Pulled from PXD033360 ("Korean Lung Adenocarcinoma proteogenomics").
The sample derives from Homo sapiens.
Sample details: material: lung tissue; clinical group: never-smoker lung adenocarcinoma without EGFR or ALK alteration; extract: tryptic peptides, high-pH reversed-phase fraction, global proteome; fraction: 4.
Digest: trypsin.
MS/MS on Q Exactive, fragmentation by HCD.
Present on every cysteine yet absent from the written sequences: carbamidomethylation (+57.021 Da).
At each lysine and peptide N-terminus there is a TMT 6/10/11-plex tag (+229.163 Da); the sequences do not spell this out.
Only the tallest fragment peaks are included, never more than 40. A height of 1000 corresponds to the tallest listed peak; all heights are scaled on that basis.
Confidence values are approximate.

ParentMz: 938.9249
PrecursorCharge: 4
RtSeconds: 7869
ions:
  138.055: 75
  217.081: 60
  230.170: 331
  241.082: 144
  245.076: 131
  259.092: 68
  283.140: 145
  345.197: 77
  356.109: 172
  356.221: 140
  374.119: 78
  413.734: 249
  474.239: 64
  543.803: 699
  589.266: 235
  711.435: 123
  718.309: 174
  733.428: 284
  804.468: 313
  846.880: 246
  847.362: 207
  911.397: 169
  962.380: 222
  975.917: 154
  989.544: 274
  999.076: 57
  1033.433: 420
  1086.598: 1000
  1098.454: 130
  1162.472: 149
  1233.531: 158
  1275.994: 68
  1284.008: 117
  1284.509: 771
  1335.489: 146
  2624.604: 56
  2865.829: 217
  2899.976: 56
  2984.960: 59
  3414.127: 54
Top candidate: DEDEEDEEDKEEDEEEDVPGQAKDEL
How sure: 99%
Share of listed intensity explained: 81% | Bonds covered: 16 of 25 | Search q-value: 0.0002 | From protein: Calreticulin (CALR, P27797) | Protein positions: 392-417 | Protein's organism: Homo sapiens | Observed mass: 3751.670 Da | Order not fixed by the main ion series: E5-D6, E7-D9, E16-D17, G20-Q21, K23-L26
Annotation:
- 217.081: int ED-CO
- 230.170: tag ion
- 241.082: int EE-H2O
- 245.076: int ED
- 259.092: int EE
- 283.140: int PGQ
- 345.197: b1
- 356.109: int EDE-H2O
- 374.119: int EDE
- 474.239: b2
- 543.803: y8^2
- 589.266: b3
- 711.435: int PGQAK
- 718.309: b4
- 733.428: y4
- 804.468: y5
- 846.880: b10^2
- 911.397: b11^2
- 962.380: b6
- 975.917: b12^2
- 989.544: y7
- 1033.433: b13^2
- 1086.598: y8
- 1162.472: b15^2
- 1275.994: b17-NH3^2
- 1284.509: b17^2
- 1335.489: b9